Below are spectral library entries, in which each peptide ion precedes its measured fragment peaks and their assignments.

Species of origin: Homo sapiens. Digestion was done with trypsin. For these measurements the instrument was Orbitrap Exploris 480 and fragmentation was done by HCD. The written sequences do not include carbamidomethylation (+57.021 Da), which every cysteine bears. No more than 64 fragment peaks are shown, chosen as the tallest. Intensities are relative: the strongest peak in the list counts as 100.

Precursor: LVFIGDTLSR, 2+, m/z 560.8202
110.071/4%
120.080/50% immonium F
129.102/4%
145.097/6%
147.113/7%
173.092/4%
175.118/11% y1
185.164/58% a2
188.074/6%
200.140/4%
201.123/7% internal LS
212.102/4%
213.159/39% b2
219.148/24%
221.128/9%
231.112/5%
233.096/15%
233.164/28% internal FI-28
244.092/6%
247.144/13%
249.123/7%
259.107/5%
260.197/5%
261.090/11%
261.159/9% internal FI
284.171/7%
315.206/4%
330.180/5%
341.144/4%
358.176/7%
360.227/20% b3
372.708/8%
376.189/4%
397.253/4%
441.212/12%
459.225/8%
476.283/17% y4
488.283/10%
490.224/4%
496.324/7%
589.329/27%
590.333/31%
591.319/11%
619.370/6%
648.329/97% y6
652.408/16%
653.356/15%
660.364/22%
661.369/29%
682.409/6%
709.374/4%
743.413/4%
744.399/9%
761.413/60% y7
765.492/11%
800.331/8%
836.534/9%
862.502/22%
871.376/7%
892.537/6%
908.481/100% y8
965.580/4%
991.548/11%
1007.561/6% y9
Confidence in the match: confident, 99%